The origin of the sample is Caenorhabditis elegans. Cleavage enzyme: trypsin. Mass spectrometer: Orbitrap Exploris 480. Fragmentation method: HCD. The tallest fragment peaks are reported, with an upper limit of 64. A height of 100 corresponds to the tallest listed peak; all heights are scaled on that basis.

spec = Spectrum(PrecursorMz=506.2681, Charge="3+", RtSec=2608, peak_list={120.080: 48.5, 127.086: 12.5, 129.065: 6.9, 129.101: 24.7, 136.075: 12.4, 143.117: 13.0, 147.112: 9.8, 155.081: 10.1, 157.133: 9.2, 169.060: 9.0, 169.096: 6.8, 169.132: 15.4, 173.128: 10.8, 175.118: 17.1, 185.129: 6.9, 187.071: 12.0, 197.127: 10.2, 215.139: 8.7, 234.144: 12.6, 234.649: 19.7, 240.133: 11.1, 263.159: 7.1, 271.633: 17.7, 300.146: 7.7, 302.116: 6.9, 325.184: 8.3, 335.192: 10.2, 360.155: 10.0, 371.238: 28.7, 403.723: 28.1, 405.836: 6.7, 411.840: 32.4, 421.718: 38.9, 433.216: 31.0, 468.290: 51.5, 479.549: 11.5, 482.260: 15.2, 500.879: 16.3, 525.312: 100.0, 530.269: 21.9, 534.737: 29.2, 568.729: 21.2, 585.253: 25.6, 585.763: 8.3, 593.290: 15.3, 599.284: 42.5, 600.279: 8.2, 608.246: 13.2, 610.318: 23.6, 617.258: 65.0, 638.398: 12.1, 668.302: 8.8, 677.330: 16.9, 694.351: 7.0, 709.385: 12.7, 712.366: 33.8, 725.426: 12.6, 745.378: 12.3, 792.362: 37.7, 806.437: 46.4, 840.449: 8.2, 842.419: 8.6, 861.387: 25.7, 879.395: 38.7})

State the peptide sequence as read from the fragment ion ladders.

Precursor m/z = 506.2681, charge = 3+, neutral mass = 1515.782 Da.

y ladder (C-terminus first), start = water + proton (19.018):
y1 175.118: +156.100 = R
y3 371.238: +196.120 = possibly P + V
y4 468.290: +97.052 = P
y5 525.312: +57.022 = G
y6 638.398: +113.086 = L/I
y7 725.426: +87.028 = S
y8 840.449: +115.023 = D
The whole peptide (MH+) lies 676.34 above the last y ion, matching a stretch of undetermined residues

b series from the N-terminal end, starting value H+ (1.007):
b ion 433.216: +432.209 = a stretch of undetermined residues
b ion 530.269: +97.053 = P
b ion 677.330: +147.061 = F
b ion 792.362: +115.032 = D
b ion 879.395: +87.033 = S

Reading, N- to C-terminus: (432.209 Da)PFDSLGP(196.120 Da)R (unresolved stretches are given as masses). I and L are not distinguished.

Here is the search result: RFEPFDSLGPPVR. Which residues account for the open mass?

432.209: RFE, 432.212 by calculation
196.120: PV, 196.121 by calculation
The whole peptide comes to 1515.783 Da, against 1515.782 measured.

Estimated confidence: 0.99
Peak identities: immonium F (120.08), y(1) (175.12), y(4) 2+ (234.65), y(5) 2+ (263.16), internal PFD (360.16), y(3) (371.24), b(3) (433.22), y(4) (468.29), y(5) (525.31), b(4) (530.27), y(6) (638.40), b(5) (677.33), y(7) (725.43), b(6) (792.36), y(8) (840.45), b(7)-H2O (861.39), b(7) (879.40)